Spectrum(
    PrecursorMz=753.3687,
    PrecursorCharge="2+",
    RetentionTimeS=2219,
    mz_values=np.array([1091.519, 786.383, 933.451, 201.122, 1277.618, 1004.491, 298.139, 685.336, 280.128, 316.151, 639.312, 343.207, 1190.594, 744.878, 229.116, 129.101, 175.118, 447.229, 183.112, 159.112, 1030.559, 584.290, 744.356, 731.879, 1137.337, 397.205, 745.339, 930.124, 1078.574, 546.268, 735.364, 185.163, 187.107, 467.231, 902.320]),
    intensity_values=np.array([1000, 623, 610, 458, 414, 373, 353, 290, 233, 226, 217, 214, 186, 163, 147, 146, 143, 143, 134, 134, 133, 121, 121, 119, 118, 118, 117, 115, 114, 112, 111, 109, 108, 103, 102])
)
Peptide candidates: {"EVSVSAFTTHSQGR": 0.99}
Calculated monoisotopic mass: 1504.7270 Da
Precursor mass error: -2.8 ppm
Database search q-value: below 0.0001
Protein's organism: Homo sapiens
Measured neutral mass: 1504.723 Da
Order not shown by the fragments: E1-V2, S11-G13
Annotation: 159.11 = internal VS-CO, 175.12 = y1, 187.11 = internal VS, 201.12 = a2, 229.12 = b2, 298.14 = b3-H2O, 316.15 = b3, 397.21 = b4-H2O, 447.23 = y4, 467.23 = y8 2+, 546.27 = y10 2+, 584.29 = y5, 639.31 = y12 2+, 685.34 = y6, 744.36 = parent-H2O 2+, 786.38 = y7, 933.45 = y8, 1004.49 = y9, 1091.52 = y10, 1190.59 = y11, 1277.62 = y12

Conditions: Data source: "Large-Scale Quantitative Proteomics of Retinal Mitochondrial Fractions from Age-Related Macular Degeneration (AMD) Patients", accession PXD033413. Biological source: Homo sapiens. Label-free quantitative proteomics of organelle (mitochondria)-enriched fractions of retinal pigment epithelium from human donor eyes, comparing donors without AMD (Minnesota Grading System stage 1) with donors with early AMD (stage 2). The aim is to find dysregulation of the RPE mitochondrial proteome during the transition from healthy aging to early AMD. The sample: material: retinal pigment epithelium, organelle-enriched fraction; clinical group: no AMD (Minnesota Grading System stage 1). The protease used was trypsin. Mass spectrometer: Orbitrap Fusion Lumos.